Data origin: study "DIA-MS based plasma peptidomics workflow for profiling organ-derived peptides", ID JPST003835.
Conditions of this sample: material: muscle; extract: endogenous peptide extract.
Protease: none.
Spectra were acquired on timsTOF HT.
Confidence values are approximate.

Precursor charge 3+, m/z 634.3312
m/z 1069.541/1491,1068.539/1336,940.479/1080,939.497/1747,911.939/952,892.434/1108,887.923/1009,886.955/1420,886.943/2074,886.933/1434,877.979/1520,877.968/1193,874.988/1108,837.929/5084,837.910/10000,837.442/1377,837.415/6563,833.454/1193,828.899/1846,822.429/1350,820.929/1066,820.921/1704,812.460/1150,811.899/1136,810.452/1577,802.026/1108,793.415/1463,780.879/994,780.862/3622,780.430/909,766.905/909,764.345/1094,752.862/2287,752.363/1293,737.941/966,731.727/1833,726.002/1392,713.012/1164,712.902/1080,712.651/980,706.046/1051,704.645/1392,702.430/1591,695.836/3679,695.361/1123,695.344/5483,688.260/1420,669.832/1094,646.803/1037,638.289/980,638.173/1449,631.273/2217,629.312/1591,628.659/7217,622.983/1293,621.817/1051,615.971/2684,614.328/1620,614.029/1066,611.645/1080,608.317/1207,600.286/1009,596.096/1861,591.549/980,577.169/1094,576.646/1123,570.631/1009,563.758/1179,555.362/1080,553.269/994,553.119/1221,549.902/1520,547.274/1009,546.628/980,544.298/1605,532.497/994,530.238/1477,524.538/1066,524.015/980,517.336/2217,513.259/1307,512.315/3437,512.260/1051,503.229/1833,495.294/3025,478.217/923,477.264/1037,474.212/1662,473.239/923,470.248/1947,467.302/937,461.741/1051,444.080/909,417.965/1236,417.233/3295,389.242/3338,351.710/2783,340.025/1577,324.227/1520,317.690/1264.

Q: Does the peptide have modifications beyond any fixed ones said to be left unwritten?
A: None to report.

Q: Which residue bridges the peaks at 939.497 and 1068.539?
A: The interval measures 129.042 and matches glutamate (E), residue mass 129.043.

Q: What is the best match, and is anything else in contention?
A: KVLGNPSNEEMNAKKIE - 0.99

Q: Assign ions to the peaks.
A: y15^2 M+1 (837.910), prec-17^3 (628.659), y15^2 (837.415), y12^2 (695.344), y14^2 (780.862), b5 (512.315), y3 (389.242), y7^2 (417.233), b5-17 (495.294), y6^2 (351.710), y13^2 M+1 (752.862), y4 (517.336), y16^2 (886.943), b9^2 (470.248), y15-17^2 (828.899), b9 (939.497), b8 (810.452), b3-17 (324.227), b10 M+1 (1069.541), b8-17 (793.415), internal-PSNEEM (688.260), b10 (1068.539), y13^2 (752.363), y7 (833.454), b15^2 (820.929), b9-17^2 (461.741), y11^2 (646.803), b11^2 (600.286), y11-17^2 (638.289), y8-17^2 (473.239)

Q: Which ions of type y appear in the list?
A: y3, y4, y6, y7, y11, y12, y13, y14, y15 and y16.

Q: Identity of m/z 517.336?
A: The annotation at m/z 517.336 is y4, which stands for the last 4 residues (KKIE), charge 1+.

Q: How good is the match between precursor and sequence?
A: Since the calculated m/z is 634.3314, the error works out to -0.3 ppm.